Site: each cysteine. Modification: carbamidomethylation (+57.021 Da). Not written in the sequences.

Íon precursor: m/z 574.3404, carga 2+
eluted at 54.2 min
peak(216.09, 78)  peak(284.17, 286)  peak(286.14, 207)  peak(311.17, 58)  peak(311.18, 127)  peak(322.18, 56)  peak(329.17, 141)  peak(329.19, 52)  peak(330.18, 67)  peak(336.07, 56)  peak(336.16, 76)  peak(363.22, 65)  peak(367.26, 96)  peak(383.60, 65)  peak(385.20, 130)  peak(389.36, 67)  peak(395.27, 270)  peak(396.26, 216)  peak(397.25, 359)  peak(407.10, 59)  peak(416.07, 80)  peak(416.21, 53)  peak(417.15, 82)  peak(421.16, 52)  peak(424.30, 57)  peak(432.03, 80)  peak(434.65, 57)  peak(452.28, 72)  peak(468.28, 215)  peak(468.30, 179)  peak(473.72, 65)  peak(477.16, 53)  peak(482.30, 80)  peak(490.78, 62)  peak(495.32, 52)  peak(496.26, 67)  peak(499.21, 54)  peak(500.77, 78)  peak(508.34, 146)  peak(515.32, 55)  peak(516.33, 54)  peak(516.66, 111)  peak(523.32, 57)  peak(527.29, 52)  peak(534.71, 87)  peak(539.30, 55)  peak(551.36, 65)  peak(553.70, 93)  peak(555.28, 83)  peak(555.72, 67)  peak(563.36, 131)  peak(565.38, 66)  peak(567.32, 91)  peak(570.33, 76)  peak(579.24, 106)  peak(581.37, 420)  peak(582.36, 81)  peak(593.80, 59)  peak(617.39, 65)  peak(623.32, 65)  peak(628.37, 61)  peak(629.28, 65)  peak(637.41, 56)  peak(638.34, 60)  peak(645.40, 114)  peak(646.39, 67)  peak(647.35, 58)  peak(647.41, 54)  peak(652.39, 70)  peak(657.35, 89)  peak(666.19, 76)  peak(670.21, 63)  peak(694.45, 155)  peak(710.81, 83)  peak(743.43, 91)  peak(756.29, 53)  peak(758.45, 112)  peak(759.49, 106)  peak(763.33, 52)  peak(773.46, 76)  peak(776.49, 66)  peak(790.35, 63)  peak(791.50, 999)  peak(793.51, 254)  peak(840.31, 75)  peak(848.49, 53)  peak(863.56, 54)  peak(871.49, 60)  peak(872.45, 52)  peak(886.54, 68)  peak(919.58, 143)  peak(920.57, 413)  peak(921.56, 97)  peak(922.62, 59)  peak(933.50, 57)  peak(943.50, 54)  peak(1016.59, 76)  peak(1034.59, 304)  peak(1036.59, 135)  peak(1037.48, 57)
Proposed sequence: LDGAPLIAIHK
P(correct): 99%
Alternative assignments: none found
Modifications: none
Formula: C53H90N14O14
Error: -8.6 ppm
Intensity explained: 35%
Backbone bonds with an ion: 9 of 10
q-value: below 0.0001
Observed mass: 1146.666 Da
Specificity: one end was not made by the enzyme
Residues whose order the peaks leave open: H10-K11
Fragment annotation: {"791.50": "y7", "581.37": "y5", "397.25": "y3", "1034.59": "y10", "284.17": "y2", "396.26": "y7++", "286.14": "b3", "468.30": "y4", "694.45": "y6", "508.34": "internal PLIAI", "919.58": "y9", "645.40": "internal PLIAIH", "567.32": "b6", "1016.59": "y10-H2O", "322.18": "internal AIH"}

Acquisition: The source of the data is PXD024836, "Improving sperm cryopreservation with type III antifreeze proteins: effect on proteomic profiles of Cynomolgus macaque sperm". Sample details: organism: Macaca fascicularis; material: sperm. Digestion: trypsin. The experiment used timsTOF Pro as its mass spectrometer.